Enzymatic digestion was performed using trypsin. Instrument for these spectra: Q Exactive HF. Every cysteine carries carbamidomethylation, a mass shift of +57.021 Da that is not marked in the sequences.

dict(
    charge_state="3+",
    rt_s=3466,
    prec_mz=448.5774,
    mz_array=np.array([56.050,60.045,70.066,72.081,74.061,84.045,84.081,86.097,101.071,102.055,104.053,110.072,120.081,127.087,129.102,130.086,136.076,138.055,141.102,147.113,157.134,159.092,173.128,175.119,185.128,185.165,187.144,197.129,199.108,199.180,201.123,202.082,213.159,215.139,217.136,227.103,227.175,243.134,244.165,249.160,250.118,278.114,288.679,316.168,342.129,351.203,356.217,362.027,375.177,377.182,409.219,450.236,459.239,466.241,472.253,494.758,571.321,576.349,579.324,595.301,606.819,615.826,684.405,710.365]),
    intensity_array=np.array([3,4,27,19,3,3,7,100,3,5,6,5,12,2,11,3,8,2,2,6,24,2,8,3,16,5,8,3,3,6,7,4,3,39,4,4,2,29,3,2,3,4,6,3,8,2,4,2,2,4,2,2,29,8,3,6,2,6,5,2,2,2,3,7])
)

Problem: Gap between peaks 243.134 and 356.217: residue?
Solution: Observed difference: 113.083. Matching residue: leucine or isoleucine (L/I). Residue mass: 113.084.

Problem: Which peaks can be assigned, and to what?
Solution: 147.11 [y1+ +K], 74.06 [y1++], 351.20 [y3+ +GF], 576.35 [y5+ +PK], 288.68 [y5++], 459.24 [y8++ +PED], 494.76 [y9++ +A], 615.83 [y11++ +EL], 243.13 [b2+ +LE], 356.22 [b3+ +L], 129.10 [y1-H2O+], 130.09 [y1-NH3+], 450.24 [y8-H2O++], 606.82 [y11-H2O++], 215.14 [a2+], 199.11 [internal PE-CO], 227.10 [internal PE], 342.13 [internal PED], 70.07 [immonium P], 84.05 [immonium E-H2O], 84.08 [immonium K-NH3], 86.10 [immonium L/I], 102.06 [immonium E], 120.08 [immonium F]

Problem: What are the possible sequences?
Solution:
* LELAPEDPKGFK	0.99
Apparently also in the isolation window: AIMLYAGR, 2+, precursor 447.75. Ions: 175.12 [y1+], 185.13 [b2+], 316.17 [b3+], 466.24 [y4+], 579.32 [y5+], 710.37 [y6+]